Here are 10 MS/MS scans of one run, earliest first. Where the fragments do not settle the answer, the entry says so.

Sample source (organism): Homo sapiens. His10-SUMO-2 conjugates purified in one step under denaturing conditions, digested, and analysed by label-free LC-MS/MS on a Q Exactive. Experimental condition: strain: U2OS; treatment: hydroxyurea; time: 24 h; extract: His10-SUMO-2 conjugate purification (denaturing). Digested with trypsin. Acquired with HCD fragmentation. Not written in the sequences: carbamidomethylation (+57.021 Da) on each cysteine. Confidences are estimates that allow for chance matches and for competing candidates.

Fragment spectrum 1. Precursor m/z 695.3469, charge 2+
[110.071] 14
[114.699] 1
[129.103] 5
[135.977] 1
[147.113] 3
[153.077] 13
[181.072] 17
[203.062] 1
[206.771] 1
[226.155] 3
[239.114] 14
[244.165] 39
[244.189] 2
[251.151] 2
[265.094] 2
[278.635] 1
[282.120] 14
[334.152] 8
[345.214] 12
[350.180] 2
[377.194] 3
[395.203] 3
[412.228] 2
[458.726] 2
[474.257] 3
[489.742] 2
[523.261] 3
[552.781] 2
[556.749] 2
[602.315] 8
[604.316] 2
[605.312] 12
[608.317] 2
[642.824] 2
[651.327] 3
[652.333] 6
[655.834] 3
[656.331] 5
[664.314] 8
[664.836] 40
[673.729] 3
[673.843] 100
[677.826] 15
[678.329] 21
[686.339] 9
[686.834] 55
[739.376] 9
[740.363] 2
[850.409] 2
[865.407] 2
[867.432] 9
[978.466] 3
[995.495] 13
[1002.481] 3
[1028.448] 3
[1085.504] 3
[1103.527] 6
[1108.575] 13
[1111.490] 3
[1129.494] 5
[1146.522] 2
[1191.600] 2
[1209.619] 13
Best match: [+43.0058]-HTLQQHQETPK
Confidence: firm, 99%
Next best: none
Labelled peaks:
| m/z | ion |
|---|---|
| 686.83 | precursor-NH3++ |
| 244.17 | y_2 |
| 181.07 | b_1 |
| 110.07 | imm H |
| 282.12 | b_2 |
| 1209.62 | y_10 |
| 1108.58 | y_9 |
| 995.50 | y_8 |
| 153.08 | a_1 |
| 345.21 | y_3 |
| 605.31 | y_10++ |
| 867.43 | y_7 |
| 686.34 | precursor-H2O++ |
| 739.38 | y_6 |
| 602.32 | y_5 |
| 129.10 | y_1-H2O |
| 1129.49 | b_9-NH3 |
| 377.19 | b_3-H2O |
| 474.26 | y_4 |
| 523.26 | b_4 |
| 978.47 | y_8-NH3 |
| 226.16 | y_2-H2O |
| 1028.45 | b_8-NH3 |
| 147.11 | y_1 |
| 395.20 | b_3 |
| 651.33 | b_5 |
| 850.41 | y_7-NH3 |
| 1146.52 | b_9 |
| 458.73 | b_7++ |

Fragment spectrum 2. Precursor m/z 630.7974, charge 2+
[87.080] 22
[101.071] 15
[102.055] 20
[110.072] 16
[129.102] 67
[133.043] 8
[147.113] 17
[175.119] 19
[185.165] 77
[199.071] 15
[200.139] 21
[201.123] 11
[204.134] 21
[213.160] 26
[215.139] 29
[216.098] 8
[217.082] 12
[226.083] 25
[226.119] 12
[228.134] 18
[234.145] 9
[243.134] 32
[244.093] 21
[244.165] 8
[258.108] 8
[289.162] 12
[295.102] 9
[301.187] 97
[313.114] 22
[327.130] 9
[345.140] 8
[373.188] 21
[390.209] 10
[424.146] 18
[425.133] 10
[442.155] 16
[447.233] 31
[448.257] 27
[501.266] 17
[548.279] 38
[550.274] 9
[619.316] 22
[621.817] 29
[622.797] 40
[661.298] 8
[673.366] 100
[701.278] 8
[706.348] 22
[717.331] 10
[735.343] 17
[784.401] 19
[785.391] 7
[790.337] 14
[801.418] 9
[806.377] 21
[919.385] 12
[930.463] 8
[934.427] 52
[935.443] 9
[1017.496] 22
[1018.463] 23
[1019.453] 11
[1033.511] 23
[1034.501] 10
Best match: ENSEQPQFPGK
Confidence: firm, 99%
Next best: none
Labelled peaks:
| m/z | ion |
|---|---|
| 673.37 | y_6 |
| 301.19 | y_3 |
| 129.10 | y_1-H2O |
| 448.26 | y_4 |
| 226.08 | b_2-H2O |
| 313.11 | b_3-H2O |
| 1017.50 | y_9 |
| 204.13 | y_2 |
| 373.19 | int PQF |
| 244.09 | b_2 |
| 102.06 | a_1 |
| 784.40 | y_7-NH3 |
| 147.11 | y_1 |
| 442.16 | b_4-H2O |
| 101.07 | imm Q |
| 327.13 | int SEQ-H2O |
| 801.42 | y_7 |
| 930.46 | y_8 |
| 345.14 | int SEQ |
| 216.10 | a_2 |

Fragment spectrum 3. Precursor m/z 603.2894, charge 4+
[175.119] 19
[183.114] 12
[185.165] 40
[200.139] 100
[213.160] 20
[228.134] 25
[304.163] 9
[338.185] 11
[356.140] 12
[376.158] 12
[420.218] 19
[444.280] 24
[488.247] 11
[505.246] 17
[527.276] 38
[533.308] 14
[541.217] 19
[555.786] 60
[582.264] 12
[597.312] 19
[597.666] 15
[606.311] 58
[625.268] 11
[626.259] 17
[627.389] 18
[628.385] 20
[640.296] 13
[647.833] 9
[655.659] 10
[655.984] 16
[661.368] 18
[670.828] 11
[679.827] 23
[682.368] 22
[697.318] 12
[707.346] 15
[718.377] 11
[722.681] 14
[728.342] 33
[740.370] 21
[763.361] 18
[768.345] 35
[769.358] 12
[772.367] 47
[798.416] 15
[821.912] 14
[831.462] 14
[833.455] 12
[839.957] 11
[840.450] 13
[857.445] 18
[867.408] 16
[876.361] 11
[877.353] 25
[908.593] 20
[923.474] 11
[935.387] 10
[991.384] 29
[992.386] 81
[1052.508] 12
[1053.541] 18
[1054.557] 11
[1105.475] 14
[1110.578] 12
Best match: NISMHNAVGGAM[+15.9949]TGPGTHQLSSAR
Confidence: firm, 99%
Next best: none
Labelled peaks:
| m/z | ion |
|---|---|
| 200.14 | a_2 |
| 555.79 | y_11++ |
| 606.31 | y_12++ |
| 772.37 | y_16++ |
| 527.28 | y_10++ |
| 768.35 | b_7 |
| 728.34 | y_22+++ |
| 228.13 | b_2 |
| 679.83 | y_13++ |
| 740.37 | y_16-CH4SO++ |
| 597.31 | y_12-H2O++ |
| 175.12 | y_1 |
| 420.22 | y_4 |
| 661.37 | y_6 |
| 763.36 | y_16-H2O++ |
| 1053.54 | y_10 |
| 867.41 | b_8 |
| 798.42 | y_7 |
| 821.91 | y_17++ |
| 533.31 | y_5 |
| 1110.58 | y_11 |
| 376.16 | b_7-NH3++ |
| 697.32 | b_6 |
| 1052.51 | b_11 |
| 356.14 | int SMH |
| 670.83 | y_13-H2O++ |
| 655.66 | y_20+++ |
| 647.83 | y_13-CH4SO++ |

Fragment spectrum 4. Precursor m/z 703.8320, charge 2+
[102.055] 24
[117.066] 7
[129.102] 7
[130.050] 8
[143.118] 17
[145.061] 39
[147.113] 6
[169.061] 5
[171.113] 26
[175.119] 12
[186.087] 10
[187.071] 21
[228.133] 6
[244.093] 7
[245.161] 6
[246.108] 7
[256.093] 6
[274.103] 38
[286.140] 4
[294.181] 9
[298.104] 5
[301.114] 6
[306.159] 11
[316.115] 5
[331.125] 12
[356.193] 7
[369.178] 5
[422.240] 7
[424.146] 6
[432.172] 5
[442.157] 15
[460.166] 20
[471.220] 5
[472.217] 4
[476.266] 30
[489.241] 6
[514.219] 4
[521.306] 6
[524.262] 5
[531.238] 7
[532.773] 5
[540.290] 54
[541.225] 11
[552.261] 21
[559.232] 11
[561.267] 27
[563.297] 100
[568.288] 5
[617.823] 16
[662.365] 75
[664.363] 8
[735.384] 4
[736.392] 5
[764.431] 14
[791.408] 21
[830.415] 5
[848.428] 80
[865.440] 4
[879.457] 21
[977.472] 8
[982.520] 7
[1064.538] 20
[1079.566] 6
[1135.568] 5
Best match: [+42.0106]-SRSGEGEVSGLMR
Confidence: good, 90%
Next best: none
Labelled peaks:
| m/z | ion |
|---|---|
| 563.30 | y_5 |
| 848.43 | y_8 |
| 662.37 | y_6 |
| 145.06 | int SG |
| 274.10 | int SGE |
| 476.27 | y_4 |
| 561.27 | y_11++ |
| 171.11 | int GL |
| 102.06 | a_1 |
| 791.41 | y_7 |
| 552.26 | y_11-H2O++ |
| 187.07 | int GE |
| 143.12 | int GL-CO |
| 331.13 | int SGEG |
| 175.12 | y_1 |
| 306.16 | y_2 |
| 977.47 | y_9 |
| 130.05 | b_1 |
| 117.07 | int SG-CO |
| 244.09 | int GEG |
| 256.09 | int SGE-H2O |
| 489.24 | y_9++ |
| 830.42 | y_8-H2O |
| 316.12 | int EGE |
| 298.10 | int EGE-H2O |
| 169.06 | int GE-H2O |
| 286.14 | int GEV |

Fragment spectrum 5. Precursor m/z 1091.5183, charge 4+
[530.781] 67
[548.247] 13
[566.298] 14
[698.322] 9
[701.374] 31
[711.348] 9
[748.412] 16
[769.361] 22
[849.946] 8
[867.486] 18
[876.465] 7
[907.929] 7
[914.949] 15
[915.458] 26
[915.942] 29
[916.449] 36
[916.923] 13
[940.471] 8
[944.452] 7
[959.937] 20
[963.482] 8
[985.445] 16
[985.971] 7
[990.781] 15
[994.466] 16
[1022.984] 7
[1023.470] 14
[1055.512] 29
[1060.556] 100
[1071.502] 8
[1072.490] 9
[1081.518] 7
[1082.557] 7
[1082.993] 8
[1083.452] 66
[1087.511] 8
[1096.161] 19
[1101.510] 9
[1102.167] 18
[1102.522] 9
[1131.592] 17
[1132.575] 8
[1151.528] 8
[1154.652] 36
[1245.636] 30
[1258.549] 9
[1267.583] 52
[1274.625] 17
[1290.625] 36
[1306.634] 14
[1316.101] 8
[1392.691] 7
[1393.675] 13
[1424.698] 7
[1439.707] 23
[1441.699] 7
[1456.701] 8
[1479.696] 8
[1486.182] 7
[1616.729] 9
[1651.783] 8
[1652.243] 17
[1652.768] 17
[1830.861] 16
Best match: FDNHPSQRLESVSFNQTGPYNDPPGN[+0.9840]AFNAPSQGLQFQR
Confidence: fair, 65%
Next best: FDNHPSQRLESVSFNQTGPYNDPPGNAFNAPSQGLQFQR with an M+1 precursor - speculative, 20%
Deamidation and a 13C precursor both add about 1 Da.
Labelled peaks for the first candidate:
| m/z | ion |
|---|---|
| 1060.56 | y_9 |
| 530.78 | y_9++ |
| 1267.58 | b_22++ |
| 1245.64 | y_11 |
| 915.46 | y_17++ |
| 1131.59 | y_10 |
| 1652.24 | b_30++ |
| 985.45 | b_17-H2O++ |
| 994.47 | b_17++ |
| 748.41 | y_6 |
| 566.30 | y_10++ |
| 1393.68 | b_12-NH3 |
| 1102.52 | y_20-H2O++ |
| 1616.73 | b_29++ |
| 1258.55 | b_22-H2O++ |
| 1071.50 | b_19++ |
| 1151.53 | y_21-NH3++ |
| 1479.70 | b_13-H2O |
| 1316.10 | b_23++ |
| 1022.98 | b_18++ |
| 1392.69 | y_12 |
| 1486.18 | b_27++ |
| 876.47 | y_7 |
| 985.97 | b_17-NH3++ |

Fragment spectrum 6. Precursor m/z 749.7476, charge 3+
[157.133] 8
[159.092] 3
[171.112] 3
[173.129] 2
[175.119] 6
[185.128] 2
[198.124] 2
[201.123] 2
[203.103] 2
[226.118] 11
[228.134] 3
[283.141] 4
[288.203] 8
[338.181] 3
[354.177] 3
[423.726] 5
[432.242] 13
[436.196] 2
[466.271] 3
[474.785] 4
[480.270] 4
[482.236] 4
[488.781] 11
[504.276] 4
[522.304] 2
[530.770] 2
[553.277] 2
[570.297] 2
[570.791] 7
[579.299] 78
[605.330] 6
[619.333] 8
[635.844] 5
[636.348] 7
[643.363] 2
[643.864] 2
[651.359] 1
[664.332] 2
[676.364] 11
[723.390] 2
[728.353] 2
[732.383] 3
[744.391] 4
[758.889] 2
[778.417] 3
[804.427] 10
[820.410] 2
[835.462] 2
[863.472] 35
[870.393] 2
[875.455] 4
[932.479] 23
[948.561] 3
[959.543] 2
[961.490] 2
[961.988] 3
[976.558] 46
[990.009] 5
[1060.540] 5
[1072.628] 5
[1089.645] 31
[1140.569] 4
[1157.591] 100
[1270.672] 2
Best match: TVHLANLNLLPQGAQATSELR with an M+1 precursor
Confidence: good, 90%
Next best: none
Labelled peaks:
| m/z | ion |
|---|---|
| 1157.59 | y_11 |
| 579.30 | y_11++ |
| 976.56 | b_9 |
| 863.47 | b_8 |
| 1089.65 | b_10 |
| 932.48 | y_9 |
| 432.24 | b_8++ |
| 488.78 | b_9++ |
| 226.12 | int PQ |
| 676.36 | y_6 |
| 804.43 | y_7 |
| 157.13 | int LA-CO |
| 288.20 | y_2 |
| 570.79 | y_11-NH3++ |
| 636.35 | b_6 |
| 175.12 | y_1 |
| 605.33 | y_5 |
| 635.84 | y_12++ |
| 423.73 | b_8-NH3++ |
| 1060.54 | y_10 |
| 1072.63 | b_10-NH3 |
| 283.14 | int PQG |
| 1140.57 | y_11-NH3 |
| 875.46 | y_8 |
| 482.24 | int PQGAQ |
| 480.27 | b_9-NH3++ |
| 504.28 | y_4 |
| 354.18 | int PQGA |
| 948.56 | a_9 |
| 228.13 | int NL |
| 338.18 | b_3 |
| 553.28 | int PQGAQA |
| 1270.67 | y_12 |
| 959.54 | b_9-NH3 |
| 201.12 | b_2 |
| 570.30 | y_11-H2O++ |
| 185.13 | int LA |
| 173.13 | a_2 |
| 522.30 | b_5 |
| 198.12 | int PQ-CO |
| 530.77 | y_10++ |

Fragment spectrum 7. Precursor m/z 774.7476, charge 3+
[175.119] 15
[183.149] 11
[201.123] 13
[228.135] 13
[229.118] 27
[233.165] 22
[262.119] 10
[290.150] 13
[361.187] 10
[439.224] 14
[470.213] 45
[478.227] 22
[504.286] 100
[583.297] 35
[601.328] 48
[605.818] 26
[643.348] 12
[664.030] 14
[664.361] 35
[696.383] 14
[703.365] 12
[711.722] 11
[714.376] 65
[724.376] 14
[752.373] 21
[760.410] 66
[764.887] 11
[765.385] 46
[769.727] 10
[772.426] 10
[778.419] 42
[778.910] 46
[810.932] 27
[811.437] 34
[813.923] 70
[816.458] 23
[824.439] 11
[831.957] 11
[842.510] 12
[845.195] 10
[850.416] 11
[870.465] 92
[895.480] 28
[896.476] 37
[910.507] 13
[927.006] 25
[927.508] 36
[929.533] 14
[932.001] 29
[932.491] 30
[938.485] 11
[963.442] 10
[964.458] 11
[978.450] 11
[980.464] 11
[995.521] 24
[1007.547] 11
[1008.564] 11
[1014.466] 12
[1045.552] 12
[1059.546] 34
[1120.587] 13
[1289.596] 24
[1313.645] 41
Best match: [+43.0058]-FAAHLIAGAPSEGSGALKPELSR
Confidence: firm, 99%
Next best: none
Labelled peaks:
| m/z | ion |
|---|---|
| 870.47 | y_18++ |
| 813.92 | y_17++ |
| 714.38 | y_14++ |
| 601.33 | y_5 |
| 470.21 | b_4 |
| 927.51 | y_19++ M+1 |
| 583.30 | b_5 |
| 895.48 | b_9 |
| 927.01 | y_19++ |
| 175.12 | y_1 |
| 696.38 | b_6 |
| 664.03 | y_20+++ |
| 201.12 | int LS |
| 842.51 | y_7 |
| 824.44 | b_8 |
| 262.12 | b_2 |

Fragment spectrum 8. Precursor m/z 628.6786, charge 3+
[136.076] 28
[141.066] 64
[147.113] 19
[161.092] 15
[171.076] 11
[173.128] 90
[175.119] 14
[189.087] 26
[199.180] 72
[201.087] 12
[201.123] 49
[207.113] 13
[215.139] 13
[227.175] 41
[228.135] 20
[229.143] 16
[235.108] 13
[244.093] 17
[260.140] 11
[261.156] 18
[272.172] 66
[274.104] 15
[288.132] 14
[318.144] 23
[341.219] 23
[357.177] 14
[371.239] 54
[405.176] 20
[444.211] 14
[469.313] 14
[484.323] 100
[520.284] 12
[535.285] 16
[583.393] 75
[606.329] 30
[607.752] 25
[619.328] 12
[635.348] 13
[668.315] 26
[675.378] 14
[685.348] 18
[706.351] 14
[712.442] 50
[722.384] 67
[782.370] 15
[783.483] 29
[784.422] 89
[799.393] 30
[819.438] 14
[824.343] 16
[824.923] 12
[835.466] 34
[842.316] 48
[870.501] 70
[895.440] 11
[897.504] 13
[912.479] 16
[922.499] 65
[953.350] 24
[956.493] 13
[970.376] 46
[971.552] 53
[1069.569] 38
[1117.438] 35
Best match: TVNELQNLTSAEVIVPR with an M+1 precursor
Confidence: good, 90%
Next best: none
Labelled peaks:
| m/z | ion |
|---|---|
| 484.32 | y_4 |
| 173.13 | a_2 |
| 583.39 | y_5 |
| 870.50 | y_8 |
| 272.17 | y_2 |
| 371.24 | y_3 |
| 971.55 | y_9 |
| 201.12 | b_2 |
| 799.39 | b_7 |
| 685.35 | b_6 |
| 912.48 | b_8 |
| 782.37 | b_7-NH3 |
| 444.21 | b_4 |
| 357.18 | int NEL |
| 175.12 | y_1 |

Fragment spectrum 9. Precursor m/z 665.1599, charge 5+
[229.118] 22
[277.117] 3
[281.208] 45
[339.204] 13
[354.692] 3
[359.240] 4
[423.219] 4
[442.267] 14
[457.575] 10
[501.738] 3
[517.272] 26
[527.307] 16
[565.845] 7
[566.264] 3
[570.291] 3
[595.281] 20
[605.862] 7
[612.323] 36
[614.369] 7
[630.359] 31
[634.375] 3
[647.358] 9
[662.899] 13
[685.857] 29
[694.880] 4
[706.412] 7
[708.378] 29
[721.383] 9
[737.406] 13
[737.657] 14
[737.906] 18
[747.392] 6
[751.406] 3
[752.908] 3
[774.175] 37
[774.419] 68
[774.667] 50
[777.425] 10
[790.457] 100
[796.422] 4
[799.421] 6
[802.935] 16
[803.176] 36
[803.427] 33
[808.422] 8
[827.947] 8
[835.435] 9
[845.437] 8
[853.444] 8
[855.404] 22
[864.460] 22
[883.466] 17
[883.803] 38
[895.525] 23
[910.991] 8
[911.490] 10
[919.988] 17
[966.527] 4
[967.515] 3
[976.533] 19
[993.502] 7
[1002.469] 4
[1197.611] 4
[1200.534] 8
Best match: LDFGLKPEFLSRPPGPSLFGAIHHPHDLAR
Confidence: good, 90%
Next best: none
Labelled peaks:
| m/z | ion |
|---|---|
| 883.80 | y_24+++ M+1 |
| 612.32 | y_11++ |
| 708.38 | y_6 |
| 685.86 | y_12++ |
| 229.12 | b_2 |
| 976.53 | b_18++ |
| 883.47 | y_24+++ |
| 919.99 | b_17++ |
| 911.49 | b_17-H2O++ M+1 |
| 457.58 | y_12+++ |
| 721.38 | y_20+++ |
| 845.44 | y_7 |
| 910.99 | b_17-H2O++ |
| 827.95 | b_15++ |
| 359.24 | y_3 |
| 423.22 | y_7++ |
| 354.69 | y_6++ |

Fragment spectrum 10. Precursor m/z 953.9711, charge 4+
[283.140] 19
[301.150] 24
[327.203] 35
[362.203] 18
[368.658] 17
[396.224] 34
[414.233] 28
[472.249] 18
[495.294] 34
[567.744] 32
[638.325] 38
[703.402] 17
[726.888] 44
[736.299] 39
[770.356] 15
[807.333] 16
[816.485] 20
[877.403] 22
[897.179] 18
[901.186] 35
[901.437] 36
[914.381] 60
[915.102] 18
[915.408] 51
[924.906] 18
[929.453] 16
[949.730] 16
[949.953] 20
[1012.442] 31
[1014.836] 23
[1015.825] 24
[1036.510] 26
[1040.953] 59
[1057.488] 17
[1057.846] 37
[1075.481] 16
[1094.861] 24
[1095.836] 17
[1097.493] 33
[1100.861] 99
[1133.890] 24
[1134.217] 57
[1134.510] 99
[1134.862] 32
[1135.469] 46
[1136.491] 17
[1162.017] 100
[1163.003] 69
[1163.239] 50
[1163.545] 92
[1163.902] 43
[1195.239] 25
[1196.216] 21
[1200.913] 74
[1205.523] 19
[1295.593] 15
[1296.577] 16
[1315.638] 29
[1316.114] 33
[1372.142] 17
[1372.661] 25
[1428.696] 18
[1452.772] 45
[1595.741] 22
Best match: VINSVEESVLLYCHSSEGNKDPSSDLHLLLDQSK
Confidence: good, 90%
Next best: none
Labelled peaks:
| m/z | ion |
|---|---|
| 1100.86 | y_29+++ |
| 1200.91 | y_32+++ |
| 1134.22 | y_30+++ M+1 |
| 1452.77 | y_13 |
| 726.89 | y_13++ |
| 1057.85 | y_28+++ |
| 327.20 | b_3 |
| 495.29 | b_5-H2O |
| 396.22 | b_4-H2O |
| 414.23 | b_4 |
| 1133.89 | y_30+++ |
| 301.15 | int NSV |
| 1014.84 | y_27+++ |
| 877.40 | y_23+++ |
| 816.49 | y_7 |
| 283.14 | int NSV-H2O |
| 915.10 | y_24+++ |
| 362.20 | y_3 |
| 1428.70 | y_25++ |
| 1372.14 | y_24++ |
| 703.40 | y_6 |
| 949.73 | precursor-NH3++++ |